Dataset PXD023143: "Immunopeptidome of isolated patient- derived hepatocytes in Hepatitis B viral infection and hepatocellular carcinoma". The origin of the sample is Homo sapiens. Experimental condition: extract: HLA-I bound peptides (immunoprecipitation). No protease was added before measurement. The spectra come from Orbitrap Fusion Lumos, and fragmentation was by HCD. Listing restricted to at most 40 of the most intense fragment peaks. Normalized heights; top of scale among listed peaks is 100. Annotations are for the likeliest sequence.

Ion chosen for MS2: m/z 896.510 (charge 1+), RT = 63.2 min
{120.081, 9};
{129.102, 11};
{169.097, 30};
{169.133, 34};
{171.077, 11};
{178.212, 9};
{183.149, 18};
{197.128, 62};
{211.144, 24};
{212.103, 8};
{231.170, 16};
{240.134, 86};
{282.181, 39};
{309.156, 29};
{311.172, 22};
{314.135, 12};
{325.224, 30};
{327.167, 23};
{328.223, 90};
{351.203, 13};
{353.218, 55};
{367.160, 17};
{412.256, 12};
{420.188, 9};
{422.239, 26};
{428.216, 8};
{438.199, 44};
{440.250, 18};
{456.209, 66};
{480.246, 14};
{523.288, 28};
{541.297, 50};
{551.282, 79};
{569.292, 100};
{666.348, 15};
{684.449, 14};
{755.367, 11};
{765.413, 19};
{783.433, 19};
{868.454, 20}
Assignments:
| m/z | ion |
|---|---|
| 169.097 | PA internal |
| 169.133 | PV-CO internal |
| 183.149 | a2 |
| 197.128 | PV internal |
| 211.144 | b2 |
| 231.170 | y2 |
| 240.134 | PAA internal |
| 282.181 | b3 |
| 314.135 | SEP internal |
| 325.224 | a4 |
| 327.167 | PAAS internal |
| 328.223 | y3 |
| 353.218 | b4 |
| 412.256 | a5 |
| 422.239 | b5-H2O |
| 440.250 | b5 |
| 456.209 | PAASE internal |
| 541.297 | a6 |
| 551.282 | b6-H2O |
| 569.292 | b6 |
| 666.348 | b7 |
| 765.413 | b8 |
Suggested sequence: LPAASEPVI (prob. 0.99)
Mods: none
Elemental formula: C41H69N9O13
Calculated monoisotopic mass: 895.5015 Da
Intensity explained: 75%
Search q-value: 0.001
Protein match: Reticulon-4 (RTN4, Q9NQC3)
Location: 192-200
Protein's organism: Homo sapiens
Precursor neutral mass: 895.503 Da
Order taken from the database: L1-P2